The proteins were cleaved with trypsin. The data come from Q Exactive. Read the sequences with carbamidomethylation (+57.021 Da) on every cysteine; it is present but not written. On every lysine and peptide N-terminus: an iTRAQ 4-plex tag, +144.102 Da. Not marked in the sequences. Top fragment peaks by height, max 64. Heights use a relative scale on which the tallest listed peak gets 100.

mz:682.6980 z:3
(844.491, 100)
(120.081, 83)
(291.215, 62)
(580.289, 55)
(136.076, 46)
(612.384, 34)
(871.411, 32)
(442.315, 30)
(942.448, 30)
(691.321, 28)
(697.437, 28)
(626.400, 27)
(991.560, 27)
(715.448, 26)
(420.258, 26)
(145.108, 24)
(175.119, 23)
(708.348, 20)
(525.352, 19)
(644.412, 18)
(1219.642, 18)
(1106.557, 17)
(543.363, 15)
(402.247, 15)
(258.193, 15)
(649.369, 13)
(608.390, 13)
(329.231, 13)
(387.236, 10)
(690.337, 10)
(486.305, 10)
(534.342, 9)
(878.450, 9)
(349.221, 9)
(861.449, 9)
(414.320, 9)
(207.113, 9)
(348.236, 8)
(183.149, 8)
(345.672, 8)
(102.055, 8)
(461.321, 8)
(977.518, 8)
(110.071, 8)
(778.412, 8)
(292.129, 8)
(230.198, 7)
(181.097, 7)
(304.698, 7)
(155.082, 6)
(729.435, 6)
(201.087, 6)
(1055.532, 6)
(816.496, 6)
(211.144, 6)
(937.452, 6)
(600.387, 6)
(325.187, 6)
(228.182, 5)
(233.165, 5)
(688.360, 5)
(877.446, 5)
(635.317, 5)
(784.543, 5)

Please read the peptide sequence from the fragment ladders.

Precursor (3+) at m/z 682.6980: neutral mass 2045.072 Da.

y series, C-terminal residue first, counted from water plus a proton (19.018):
y1 291.215: +272.197 = K(+144.10)
y2 420.258: +129.043 = E
y3 580.289: +160.031 = C(+57.02)
y4 708.348: +128.059 = Q
y5 871.411: +163.063 = Y
y6 942.448: +71.037 = A
y7 1055.532: +113.084 = L/I
From the last y ion up to MH+: 990.55 = an unread stretch

b-ion ladder, read starting at the N-terminus, from a single proton (1.007):
b1 258.193: +257.186 = L/I with the terminal +144.10
b2 329.231: +71.038 = A
b3 442.315: +113.084 = L/I
b4 543.363: +101.048 = T
b5 644.412: +101.049 = T
b6 715.448: +71.036 = A
b7 844.491: +129.043 = E
b8 991.560: +147.069 = F

The matching sequence is LALTTAEFLAYQCEK, which has a calculated mass of 2045.075 Da. The steps do not tell L from I, so the letters chosen there are not shown by the ladders.

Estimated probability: 99%
Ion assignments:
102.055: imm(E)
120.081: imm(F)
136.076: imm(Y)
145.108: whole tag
201.087: AE internal
230.198: a1+
258.193: b1+
291.215: y1+
292.129: YQ internal
329.231: b2+
345.672: y4-H2O++
402.247: y2-H2O+
414.320: a3+
420.258: y2+
442.315: b3+
525.352: b4-H2O+
543.363: b4+
580.289: y3+
626.400: b5-H2O+
644.412: b5+
690.337: y4-H2O+
691.321: y4-NH3+
697.437: b6-H2O+
708.348: y4+
715.448: b6+
816.496: a7+
844.491: b7+
871.411: y5+
942.448: y6+
991.560: b8+
1055.532: y7+